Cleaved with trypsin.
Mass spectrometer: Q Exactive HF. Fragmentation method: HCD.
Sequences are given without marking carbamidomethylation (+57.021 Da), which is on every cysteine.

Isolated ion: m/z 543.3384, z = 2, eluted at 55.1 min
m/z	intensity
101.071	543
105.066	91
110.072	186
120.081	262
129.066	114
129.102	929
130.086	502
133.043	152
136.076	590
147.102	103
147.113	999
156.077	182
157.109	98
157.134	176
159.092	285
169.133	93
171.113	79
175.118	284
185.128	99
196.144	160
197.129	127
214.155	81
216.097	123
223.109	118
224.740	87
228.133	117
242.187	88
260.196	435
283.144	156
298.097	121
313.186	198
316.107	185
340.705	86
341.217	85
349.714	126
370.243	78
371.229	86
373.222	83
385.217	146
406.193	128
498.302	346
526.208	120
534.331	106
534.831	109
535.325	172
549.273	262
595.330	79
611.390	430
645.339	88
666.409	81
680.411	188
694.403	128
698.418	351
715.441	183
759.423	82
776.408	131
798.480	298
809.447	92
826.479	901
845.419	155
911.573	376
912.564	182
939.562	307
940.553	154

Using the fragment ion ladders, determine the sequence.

Precursor at m/z 543.3384 and 2+, hence neutral mass 1084.662 Da.

b series, N-terminal end first, starting from the mass of a proton (1.007):
b 385.217: +384.210 = unidentified residues
b 498.302: +113.085 = L/I
b 611.390: +113.088 = L/I
b 698.418: +87.028 = S
b 826.479: +128.061 = Q
b 939.562: +113.083 = L/I
Step from the last b ion to MH+ less water: 128.10 = K

Together the steps give <384.210>LLSQLK, with each open stretch written as its mass. L is written for L/I.

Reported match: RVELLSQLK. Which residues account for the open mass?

The gap of 384.210 is RVE, calculated 384.212.
Whole peptide: calculated 1084.660 Da, measured 1084.662.

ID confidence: 99%
Assigned peaks:
147.11  y1
129.10  y1-H2O
826.48  b7
101.07  imm(Q)
130.09  y1-NH3
260.20  y2
611.39  b5
698.42  b6
498.30  b4
939.56  b8
798.48  a7
680.41  b6-H2O
385.22  b3
349.71  b6^2
216.10  int(SQ)
534.83  prec-NH3^2
534.33  prec-H2O^2
809.45  b7-NH3
242.19  y2-H2O
371.23  y3-NH3
340.71  b6-H2O^2
370.24  y3-H2O